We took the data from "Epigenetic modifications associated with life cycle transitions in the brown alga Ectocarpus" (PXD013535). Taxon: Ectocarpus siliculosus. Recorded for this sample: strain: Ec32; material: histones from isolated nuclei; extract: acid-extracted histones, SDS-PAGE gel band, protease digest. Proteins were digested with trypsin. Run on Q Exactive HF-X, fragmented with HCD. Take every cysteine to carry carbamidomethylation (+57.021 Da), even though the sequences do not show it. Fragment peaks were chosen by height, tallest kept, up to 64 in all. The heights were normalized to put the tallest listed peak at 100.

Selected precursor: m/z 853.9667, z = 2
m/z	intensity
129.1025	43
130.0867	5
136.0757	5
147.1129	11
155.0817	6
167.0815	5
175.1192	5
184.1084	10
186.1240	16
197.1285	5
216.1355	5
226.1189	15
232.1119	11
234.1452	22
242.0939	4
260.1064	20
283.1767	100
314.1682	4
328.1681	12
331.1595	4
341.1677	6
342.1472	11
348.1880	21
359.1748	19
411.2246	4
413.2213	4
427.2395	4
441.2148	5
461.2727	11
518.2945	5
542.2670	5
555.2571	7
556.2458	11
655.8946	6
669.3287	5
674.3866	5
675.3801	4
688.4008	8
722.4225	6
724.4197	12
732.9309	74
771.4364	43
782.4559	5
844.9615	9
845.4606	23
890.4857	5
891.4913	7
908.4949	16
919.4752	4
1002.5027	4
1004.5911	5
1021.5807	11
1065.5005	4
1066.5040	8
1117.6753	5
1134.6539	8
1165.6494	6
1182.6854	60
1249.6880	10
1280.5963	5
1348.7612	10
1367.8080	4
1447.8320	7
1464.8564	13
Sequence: QMVVDIIHPGVANVSK
Probability correct: 95%
Other candidates: -
Modifications: none
Chemical formula: C75H127N21O22S
Intensity explained: 44%
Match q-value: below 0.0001
Taxon: Ectocarpus siliculosus
Precursor neutral mass: 1705.919 Da
Peak identities: [(129.10, "y1-18"), (771.44, "y8"), (845.46, "p-17^2"), (234.15, "y2"), (260.11, "b2"), (359.17, "b3"), (908.49, "y9"), (724.42, "y14^2"), (232.11, "a2"), (147.11, "y1"), (556.25, "b5-17"), (1021.58, "y10"), (342.15, "b3-17"), (1348.76, "y13"), (1249.69, "y12"), (844.96, "p-18^2"), (1134.65, "y11"), (1447.83, "y14"), (555.26, "b5-18"), (341.17, "b3-18"), (216.14, "y2-18"), (130.09, "y1-17"), (674.39, "y7"), (518.29, "y5"), (890.49, "y9-18"), (441.21, "b4-17"), (669.33, "b6-17"), (242.09, "b2-18"), (919.48, "b8-17")]
Another precursor seems to contribute: GSVPGKPGNLLNIINSK, 2+, precursor 854.49. Ions: y3 348.19, y4 461.27, y6 688.40, y11 1182.69, y13 1367.81, y14 1464.86